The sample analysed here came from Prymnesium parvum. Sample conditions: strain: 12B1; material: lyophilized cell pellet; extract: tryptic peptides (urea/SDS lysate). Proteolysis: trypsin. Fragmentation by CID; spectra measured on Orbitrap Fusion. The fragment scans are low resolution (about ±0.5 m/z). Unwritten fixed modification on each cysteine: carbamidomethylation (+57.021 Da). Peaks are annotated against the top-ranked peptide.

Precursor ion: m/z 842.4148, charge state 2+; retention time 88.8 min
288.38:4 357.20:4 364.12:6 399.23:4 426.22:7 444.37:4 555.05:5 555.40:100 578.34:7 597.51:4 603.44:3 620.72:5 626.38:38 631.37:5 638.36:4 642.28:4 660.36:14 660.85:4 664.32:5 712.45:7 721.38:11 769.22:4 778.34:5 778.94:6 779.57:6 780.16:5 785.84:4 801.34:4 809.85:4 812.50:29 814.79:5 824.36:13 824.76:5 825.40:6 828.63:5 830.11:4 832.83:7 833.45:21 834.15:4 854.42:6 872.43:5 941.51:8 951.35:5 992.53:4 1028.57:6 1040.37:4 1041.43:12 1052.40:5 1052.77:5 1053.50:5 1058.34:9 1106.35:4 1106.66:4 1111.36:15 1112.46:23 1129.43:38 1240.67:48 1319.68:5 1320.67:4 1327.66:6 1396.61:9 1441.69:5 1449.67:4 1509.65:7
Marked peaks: 357.20 is b3; 426.22 is b4-H2O; 555.40 is y5; 626.38 is y6; 638.36 is b6-H2O; 664.32 is y12++; 721.38 is y13++; 785.84 is y14++; 812.50 is y7; 833.45 is precursor-H2O++; 854.42 is b8-H2O; 872.43 is b8; 941.51 is y8; 1028.57 is y9; 1040.37 is b9-H2O; 1041.43 is b9-NH3; 1058.34 is b9; 1111.36 is b10-H2O; 1112.46 is b10-NH3; 1129.43 is b10; 1240.67 is y11; 1327.66 is y12; 1396.61 is b13; 1441.69 is y13; 1509.65 is b14
Likeliest peptide: LENSPDSEWAPGILR (prob. 99%)
Formula: C74H114N20O25; Calculated monoisotopic mass: 1682.8264 Da; Backbone bonds with an ion: 11 of 14; Protein: Calmodulin (AB1Y20_003861, A0AB34J7S2); Organism: Prymnesium parvum; Precursor neutral mass: 1682.815 Da; Stretches of unproven order: P5-D6, P11-I13